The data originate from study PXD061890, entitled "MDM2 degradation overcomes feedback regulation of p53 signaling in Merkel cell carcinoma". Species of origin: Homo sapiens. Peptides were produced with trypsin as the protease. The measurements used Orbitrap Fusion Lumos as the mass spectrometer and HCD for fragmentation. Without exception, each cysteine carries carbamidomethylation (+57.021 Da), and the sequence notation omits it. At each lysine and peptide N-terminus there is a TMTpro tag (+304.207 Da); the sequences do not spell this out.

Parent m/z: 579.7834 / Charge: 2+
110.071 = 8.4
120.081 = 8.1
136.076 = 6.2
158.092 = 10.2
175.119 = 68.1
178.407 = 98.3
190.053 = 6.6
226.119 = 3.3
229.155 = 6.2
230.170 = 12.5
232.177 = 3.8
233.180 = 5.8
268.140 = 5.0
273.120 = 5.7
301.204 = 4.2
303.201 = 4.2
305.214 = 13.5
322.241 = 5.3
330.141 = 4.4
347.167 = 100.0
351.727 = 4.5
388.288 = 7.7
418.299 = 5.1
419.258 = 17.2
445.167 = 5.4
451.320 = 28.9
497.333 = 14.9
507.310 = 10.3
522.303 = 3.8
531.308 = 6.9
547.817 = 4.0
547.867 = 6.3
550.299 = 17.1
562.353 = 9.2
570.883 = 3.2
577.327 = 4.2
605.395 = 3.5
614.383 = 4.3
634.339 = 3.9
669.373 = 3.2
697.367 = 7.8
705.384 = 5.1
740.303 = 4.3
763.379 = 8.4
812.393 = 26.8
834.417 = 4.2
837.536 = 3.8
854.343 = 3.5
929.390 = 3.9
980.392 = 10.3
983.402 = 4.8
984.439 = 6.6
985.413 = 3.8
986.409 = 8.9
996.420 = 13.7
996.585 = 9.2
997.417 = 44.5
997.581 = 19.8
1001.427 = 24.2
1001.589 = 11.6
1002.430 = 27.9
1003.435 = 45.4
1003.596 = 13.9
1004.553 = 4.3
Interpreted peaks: y1+ (175.12), y3+ (347.17), y6+ (740.30), b1+ (419.26), b2+ (550.30), b3+ (697.37), b4+ (812.39), b6+ (984.44), y1-NH3+ (158.09), y2-NH3+ (273.12), y3-NH3+ (330.14), y4-NH3+ (445.17), a2+ (522.30), a3+ (669.37), imm(F) (120.08), intact tag (305.21)
Proposed peptide: NMFDGDR (prob. 99%)
Modifications: only the fixed ones
Monoisotopic mass: 1157.5460 Da
Explained intensity: 35%
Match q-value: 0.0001
From protein: Serine/threonine-protein phosphatase 6 regulatory subunit 2 (PPP6R2, O75170)
Protein positions: 254-260
Residues the ladder does not order: G5-D6